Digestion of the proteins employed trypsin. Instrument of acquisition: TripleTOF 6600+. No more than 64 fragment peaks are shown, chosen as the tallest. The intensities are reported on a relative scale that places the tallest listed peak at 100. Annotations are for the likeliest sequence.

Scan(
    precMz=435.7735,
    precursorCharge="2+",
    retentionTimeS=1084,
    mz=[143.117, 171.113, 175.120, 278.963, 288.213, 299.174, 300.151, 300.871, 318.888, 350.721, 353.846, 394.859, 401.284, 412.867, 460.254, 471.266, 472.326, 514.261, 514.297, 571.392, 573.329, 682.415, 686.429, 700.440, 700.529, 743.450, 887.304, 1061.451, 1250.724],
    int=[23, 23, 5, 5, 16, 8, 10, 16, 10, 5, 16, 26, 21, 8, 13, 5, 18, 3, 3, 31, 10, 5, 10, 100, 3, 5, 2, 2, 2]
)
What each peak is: 143.12: a2, 171.11: b2, 175.12: y1, 300.15: b3, 350.72: y6++, 401.28: y3, 472.33: y4, 571.39: y5, 682.42: y6-H2O, 700.44: y6
Leading candidate: AVEVALIR (confident)
Modifications: none
Molecular formula: C39H71N11O11
Bond coverage: 5 of 7
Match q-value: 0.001
Precursor neutral mass: 869.532 Da